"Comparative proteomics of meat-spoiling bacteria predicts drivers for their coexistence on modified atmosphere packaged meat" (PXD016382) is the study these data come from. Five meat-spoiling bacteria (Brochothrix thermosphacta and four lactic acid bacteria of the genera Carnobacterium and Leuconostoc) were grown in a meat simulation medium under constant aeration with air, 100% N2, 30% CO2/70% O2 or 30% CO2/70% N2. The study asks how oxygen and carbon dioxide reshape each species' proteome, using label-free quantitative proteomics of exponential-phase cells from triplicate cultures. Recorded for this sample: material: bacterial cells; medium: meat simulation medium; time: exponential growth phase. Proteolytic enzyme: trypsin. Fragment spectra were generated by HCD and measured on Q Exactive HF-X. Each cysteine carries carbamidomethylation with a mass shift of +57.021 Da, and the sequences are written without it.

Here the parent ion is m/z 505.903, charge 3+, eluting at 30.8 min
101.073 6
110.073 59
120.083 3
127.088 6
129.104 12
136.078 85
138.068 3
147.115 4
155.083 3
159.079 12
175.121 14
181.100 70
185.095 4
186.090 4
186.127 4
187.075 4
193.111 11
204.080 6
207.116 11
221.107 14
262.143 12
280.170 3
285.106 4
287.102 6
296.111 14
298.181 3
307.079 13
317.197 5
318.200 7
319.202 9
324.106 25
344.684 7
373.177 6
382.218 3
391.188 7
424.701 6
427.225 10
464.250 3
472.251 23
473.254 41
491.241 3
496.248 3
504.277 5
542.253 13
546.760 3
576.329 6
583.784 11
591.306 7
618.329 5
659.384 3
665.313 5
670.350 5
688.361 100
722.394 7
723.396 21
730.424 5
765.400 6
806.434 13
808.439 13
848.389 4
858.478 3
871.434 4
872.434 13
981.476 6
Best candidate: DAYGQSEFGEKER (0.99)
Mods: none | Elemental formula: C64H94N18O25 | Calculated monoisotopic mass: 1514.6638 Da | Share of listed intensity explained: 20% | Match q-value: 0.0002 | From protein: Arginine--tRNA ligase (argS, A0A2X0RJB0) | Protein positions: 112-124 | Species: Brochothrix thermosphacta | Observed mass: 1514.687 Da
Assigned peaks:
* 175.121 = y_1 +R
* 618.329 = y_5
* 765.400 = y_6 +F
* 981.476 = y_8 +SE
* 491.241 = y_8²⁺
* 583.784 = y_10²⁺ +GQ
* 665.313 = y_11²⁺ +Y
* 187.075 = b_2 +DA
* 546.760 = y_9-NH3²⁺
* 159.079 = a_2
* 101.073 = immonium Q
* 120.083 = immonium F
* 136.078 = immonium Y